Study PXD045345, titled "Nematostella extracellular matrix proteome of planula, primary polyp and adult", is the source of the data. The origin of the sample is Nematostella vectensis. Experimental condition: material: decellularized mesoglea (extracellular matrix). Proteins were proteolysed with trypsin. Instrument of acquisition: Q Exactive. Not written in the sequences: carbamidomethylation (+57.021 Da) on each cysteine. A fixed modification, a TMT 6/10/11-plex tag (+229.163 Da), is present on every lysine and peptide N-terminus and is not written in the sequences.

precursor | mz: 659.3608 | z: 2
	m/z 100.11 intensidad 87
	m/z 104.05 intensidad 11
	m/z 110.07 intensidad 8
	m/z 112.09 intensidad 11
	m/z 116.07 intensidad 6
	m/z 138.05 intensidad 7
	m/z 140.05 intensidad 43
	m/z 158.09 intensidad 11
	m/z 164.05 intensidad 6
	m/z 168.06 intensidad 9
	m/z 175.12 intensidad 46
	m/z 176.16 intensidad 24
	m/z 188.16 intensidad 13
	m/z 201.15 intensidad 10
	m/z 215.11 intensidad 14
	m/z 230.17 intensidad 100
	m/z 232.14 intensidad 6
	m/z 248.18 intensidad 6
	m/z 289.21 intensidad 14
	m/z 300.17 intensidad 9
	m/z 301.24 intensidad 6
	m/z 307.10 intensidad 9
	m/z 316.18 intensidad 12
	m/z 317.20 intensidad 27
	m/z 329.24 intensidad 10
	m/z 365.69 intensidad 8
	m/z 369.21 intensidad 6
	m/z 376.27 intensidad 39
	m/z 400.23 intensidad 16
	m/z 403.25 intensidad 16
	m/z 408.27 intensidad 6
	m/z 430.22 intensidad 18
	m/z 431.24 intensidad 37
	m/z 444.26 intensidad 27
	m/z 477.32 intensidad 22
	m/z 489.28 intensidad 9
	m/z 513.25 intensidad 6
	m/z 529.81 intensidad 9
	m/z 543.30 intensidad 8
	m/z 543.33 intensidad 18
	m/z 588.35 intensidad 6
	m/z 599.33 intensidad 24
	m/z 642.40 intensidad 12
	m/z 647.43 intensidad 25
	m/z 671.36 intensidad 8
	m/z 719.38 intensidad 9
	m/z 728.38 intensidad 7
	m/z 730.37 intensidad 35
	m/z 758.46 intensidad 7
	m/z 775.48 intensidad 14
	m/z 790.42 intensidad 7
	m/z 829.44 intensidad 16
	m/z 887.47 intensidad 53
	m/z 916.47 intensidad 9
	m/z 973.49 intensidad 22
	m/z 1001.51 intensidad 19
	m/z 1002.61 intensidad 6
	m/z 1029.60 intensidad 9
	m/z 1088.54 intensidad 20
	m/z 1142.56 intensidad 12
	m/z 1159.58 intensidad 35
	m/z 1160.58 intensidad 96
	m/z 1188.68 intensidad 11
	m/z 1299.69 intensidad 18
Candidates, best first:
1) SNPAMVSGIGR (99%)
Elemental formula: C52[13C]4H97N16[15N]O17S | Monoisotopic mass: 1316.7074 Da | Precursor error: -0.2 ppm | Bonds covered: 10 of 10 | Protein match: E3 ubiquitin-protein ligase UBR4 (NEMVEDRAFT_v1g183554, A7RYW5) | Protein positions: 975-985 | Precursor neutral mass: 1316.707 Da | Order not shown by the fragments: none
Interpreted peaks: intact tag = 230.17; y9 = 887.47; y1 = 175.12; b2 = 431.24; b5 = 730.37; b1 = 317.20; b4 = 599.33; b8 = 973.49; y10 = 1001.51; b6 = 829.44; a2 = 403.25; a1 = 289.21; y2-NH3 = 215.11; imm R-NH3 = 112.09; y1-NH3 = 158.09; imm M = 104.05; b7 = 916.47; y5 = 489.28; y7 = 719.38; y8 = 790.42; y2 = 232.14; y6 = 588.35